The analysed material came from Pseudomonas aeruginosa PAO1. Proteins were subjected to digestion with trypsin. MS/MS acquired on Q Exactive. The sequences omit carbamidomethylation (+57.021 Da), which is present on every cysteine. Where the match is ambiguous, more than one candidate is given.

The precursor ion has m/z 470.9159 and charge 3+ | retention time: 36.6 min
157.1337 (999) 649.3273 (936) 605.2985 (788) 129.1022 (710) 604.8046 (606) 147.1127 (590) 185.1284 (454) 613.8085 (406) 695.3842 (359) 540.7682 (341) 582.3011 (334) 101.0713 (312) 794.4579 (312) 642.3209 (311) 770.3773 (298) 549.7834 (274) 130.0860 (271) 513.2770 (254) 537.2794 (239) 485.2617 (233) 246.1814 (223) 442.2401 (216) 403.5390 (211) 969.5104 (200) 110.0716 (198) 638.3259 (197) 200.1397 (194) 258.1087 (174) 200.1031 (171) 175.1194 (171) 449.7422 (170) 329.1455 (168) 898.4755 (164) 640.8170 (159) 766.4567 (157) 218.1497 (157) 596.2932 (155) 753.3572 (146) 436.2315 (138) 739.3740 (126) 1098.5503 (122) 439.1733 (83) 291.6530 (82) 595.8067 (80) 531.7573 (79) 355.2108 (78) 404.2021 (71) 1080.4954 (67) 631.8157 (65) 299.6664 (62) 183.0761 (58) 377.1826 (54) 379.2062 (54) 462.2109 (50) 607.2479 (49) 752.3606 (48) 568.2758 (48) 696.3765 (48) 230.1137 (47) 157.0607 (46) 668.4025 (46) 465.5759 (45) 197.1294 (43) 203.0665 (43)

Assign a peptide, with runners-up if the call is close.
LAQEAKQEASHAK (confident, 99%)

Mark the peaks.
y1 147.1127, y2 218.1497, y3 355.2108, y4 442.2401, y6 642.3209, y7 770.3773, y10 1098.5503, y10 2+ 549.7834, y11 2+ 613.8085, y12 2+ 649.3273, b2 185.1284, b8 898.4755, b8 2+ 449.7422, b9 969.5104, b9 2+ 485.2617, y1-H2O 129.1022, y1-NH3 130.0860, y2-H2O 200.1397, y7-H2O 752.3606, y7-NH3 753.3572, y7-NH3 2+ 377.1826, y10-H2O 2+ 540.7682, y11-H2O 2+ 604.8046, y11-NH3 2+ 605.2985, y12-NH3 2+ 640.8170, a2 157.1337, internal-AQ 200.1031, internal-QE-CO 230.1137, internal-QE 258.1087, internal-AQE 329.1455, imm(Q) 101.0713, imm(H) 110.0716

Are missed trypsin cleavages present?
Missed cleavages: 1; C-terminal to K6.

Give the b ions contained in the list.
b2, b8 and b9.